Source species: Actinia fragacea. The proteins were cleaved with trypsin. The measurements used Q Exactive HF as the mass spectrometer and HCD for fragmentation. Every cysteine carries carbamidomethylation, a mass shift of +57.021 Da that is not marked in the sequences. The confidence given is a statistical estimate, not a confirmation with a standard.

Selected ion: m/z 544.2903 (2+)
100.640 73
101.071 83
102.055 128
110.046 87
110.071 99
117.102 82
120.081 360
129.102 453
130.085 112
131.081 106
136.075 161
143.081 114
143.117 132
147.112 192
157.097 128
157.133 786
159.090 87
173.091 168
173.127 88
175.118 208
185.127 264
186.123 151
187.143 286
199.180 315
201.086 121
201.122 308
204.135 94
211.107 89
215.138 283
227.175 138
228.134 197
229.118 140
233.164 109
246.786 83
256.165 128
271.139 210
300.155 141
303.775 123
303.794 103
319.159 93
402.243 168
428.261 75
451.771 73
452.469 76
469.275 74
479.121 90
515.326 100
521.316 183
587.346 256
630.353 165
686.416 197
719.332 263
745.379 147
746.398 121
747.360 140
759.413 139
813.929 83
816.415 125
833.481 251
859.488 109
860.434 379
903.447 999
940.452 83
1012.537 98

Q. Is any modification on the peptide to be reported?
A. Modifications to report: none.

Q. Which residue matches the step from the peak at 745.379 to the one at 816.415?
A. The residue mass of alanine (A) is 71.037, which matches the gap of 71.036.

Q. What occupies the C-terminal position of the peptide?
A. Arginine, R.

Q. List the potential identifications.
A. AISADDILNR (99%)

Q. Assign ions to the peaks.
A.
  157.13 a2
  175.12 y1
  185.13 b2
  402.24 y3
  515.33 y4
  630.35 y5
  745.38 y6
  816.42 y7
  903.45 y8

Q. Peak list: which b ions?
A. b2.

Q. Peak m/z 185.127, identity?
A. mz=185.127; ion=b2; description=the first 2 residues (AI), charge 1+

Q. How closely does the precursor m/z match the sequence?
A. m/z calculated: 544.2907. Resulting error: -0.8 ppm.

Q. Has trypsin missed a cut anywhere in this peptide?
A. Missed cleavages: none.